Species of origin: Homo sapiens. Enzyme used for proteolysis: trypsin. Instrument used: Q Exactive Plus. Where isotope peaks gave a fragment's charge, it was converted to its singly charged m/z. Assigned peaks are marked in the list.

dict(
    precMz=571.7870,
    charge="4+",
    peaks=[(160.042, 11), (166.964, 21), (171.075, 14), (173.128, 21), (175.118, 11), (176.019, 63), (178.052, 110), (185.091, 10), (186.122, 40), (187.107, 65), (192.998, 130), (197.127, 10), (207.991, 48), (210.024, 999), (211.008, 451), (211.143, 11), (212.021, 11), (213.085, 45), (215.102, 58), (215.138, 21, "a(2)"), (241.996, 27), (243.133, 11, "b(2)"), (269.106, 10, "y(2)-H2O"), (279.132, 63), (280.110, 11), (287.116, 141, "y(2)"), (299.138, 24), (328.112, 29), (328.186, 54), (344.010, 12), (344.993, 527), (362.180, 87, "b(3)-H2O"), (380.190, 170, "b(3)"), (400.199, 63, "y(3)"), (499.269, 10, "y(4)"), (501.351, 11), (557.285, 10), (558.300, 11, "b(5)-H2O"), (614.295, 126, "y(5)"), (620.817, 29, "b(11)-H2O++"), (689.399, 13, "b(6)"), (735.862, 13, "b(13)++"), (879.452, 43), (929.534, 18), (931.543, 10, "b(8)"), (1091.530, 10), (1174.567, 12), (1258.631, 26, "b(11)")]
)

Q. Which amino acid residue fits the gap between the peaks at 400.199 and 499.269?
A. The observed gap, 99.070, agrees with the residue mass of valine (V), 99.068.

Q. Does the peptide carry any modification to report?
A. No, there is none to report.

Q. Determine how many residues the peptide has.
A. Number of residues: 20.

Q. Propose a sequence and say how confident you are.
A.
#1 ELHPVLKNPDDPDTVDVIMH (prob. 99%)

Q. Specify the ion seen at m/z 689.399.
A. The signal at m/z 689.399 is annotated b(6): the first 6 residues (ELHPVL), charge 1+.

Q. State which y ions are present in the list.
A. y2, y3, y4 and y5.

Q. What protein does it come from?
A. Filaggrin-2 (FLG2, Q5D862), residues 40 to 59.